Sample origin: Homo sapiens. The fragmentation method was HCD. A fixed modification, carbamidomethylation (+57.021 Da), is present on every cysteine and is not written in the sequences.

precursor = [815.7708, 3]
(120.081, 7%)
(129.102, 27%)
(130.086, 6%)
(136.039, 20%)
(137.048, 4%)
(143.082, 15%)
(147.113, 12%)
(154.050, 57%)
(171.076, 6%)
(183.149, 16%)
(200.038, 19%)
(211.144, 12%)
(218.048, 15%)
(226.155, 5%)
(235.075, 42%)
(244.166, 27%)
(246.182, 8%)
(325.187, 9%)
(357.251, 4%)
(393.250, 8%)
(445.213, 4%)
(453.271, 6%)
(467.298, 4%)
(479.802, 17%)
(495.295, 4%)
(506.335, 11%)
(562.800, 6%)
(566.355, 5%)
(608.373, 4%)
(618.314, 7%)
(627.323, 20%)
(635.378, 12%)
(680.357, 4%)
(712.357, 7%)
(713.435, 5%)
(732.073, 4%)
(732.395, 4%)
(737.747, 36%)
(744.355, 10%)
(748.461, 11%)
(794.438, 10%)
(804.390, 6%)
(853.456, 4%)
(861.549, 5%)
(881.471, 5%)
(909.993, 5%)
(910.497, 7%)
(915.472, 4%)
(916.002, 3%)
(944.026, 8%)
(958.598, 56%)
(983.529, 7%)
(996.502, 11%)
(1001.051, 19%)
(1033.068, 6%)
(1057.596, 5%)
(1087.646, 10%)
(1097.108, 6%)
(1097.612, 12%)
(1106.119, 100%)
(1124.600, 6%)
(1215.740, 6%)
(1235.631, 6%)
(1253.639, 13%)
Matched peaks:
m/z 120.081: Imm-F
m/z 129.102: y1-H2O
m/z 130.086: y1-NH3
m/z 147.113: y1
m/z 171.076: b2-CH4SO
m/z 183.149: internal-PL-CO
m/z 211.144: internal-PL
m/z 235.075: b2
m/z 246.182: y2
m/z 325.187: internal-PLN
m/z 393.250: y3
m/z 445.213: b4
m/z 453.271: internal-EPLI
m/z 479.802: y8^2
m/z 495.295: internal-PLNGL
m/z 506.335: y4
m/z 566.355: internal-PLIEL
m/z 608.373: y10^2
m/z 635.378: y5
m/z 737.747: y19^3
m/z 744.355: b13^2
m/z 748.461: y6
m/z 794.438: p-CH4SO^3
m/z 861.549: y7
m/z 944.026: y16^2
m/z 958.598: y8
m/z 1001.051: y17^2
m/z 1057.596: y18^2
m/z 1087.646: y9
m/z 1097.108: y19-H2O^2
m/z 1097.612: y19-NH3^2
m/z 1106.119: y19^2
m/z 1215.740: y10
Best hit: SM[Oxidation]PLNGLKEEDKEPLIELFVK
Match confidence: almost certain, 99%
Other candidates: none found
Formula: C110H181N25O35S
Calculated mass: 2444.2873 Da
Intensity explained: 62%
Backbone bonds with an ion: 14 of 20
Residues whose order the peaks leave open: S1-M2, G6-D11